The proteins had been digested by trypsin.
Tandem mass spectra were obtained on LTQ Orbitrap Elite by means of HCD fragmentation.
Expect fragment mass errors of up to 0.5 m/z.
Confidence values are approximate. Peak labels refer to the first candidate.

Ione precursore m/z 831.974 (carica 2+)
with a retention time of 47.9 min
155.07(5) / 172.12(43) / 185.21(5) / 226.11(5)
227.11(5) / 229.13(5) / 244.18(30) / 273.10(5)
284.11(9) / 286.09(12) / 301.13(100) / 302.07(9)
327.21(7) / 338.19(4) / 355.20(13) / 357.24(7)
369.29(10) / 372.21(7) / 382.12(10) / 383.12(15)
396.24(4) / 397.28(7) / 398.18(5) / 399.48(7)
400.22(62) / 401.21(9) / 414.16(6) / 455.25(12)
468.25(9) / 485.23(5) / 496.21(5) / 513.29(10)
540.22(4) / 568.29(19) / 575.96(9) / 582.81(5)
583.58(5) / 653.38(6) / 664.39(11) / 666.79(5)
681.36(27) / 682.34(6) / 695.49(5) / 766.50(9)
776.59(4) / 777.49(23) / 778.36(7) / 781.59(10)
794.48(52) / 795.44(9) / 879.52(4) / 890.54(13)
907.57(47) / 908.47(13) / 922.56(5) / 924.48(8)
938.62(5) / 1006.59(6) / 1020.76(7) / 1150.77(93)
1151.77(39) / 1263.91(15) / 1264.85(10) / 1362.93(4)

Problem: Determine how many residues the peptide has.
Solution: Peptide length = 15 residues.

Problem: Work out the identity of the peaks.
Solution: 155.07: b2-NH3, 172.12: b2, 226.11: y2-H2O, 244.18: y2, 273.10: a3, 284.11: b3-NH3, 301.13: b3, 357.24: y3, 372.21: a4, 382.12: b4-H2O, 383.12: b4-NH3, 400.22: b4, 401.21: b4 iso1, 485.23: a5, 496.21: b5-NH3, 513.29: b5, 575.96: y10++, 583.58: y5, 938.62: y8, 1150.77: y10, 1151.77: y10 iso1, 1263.91: y11, 1264.85: y11 iso1, 1362.93: y12

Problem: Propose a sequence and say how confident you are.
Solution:
1. NGEVIPDNQLLLIPK, 99%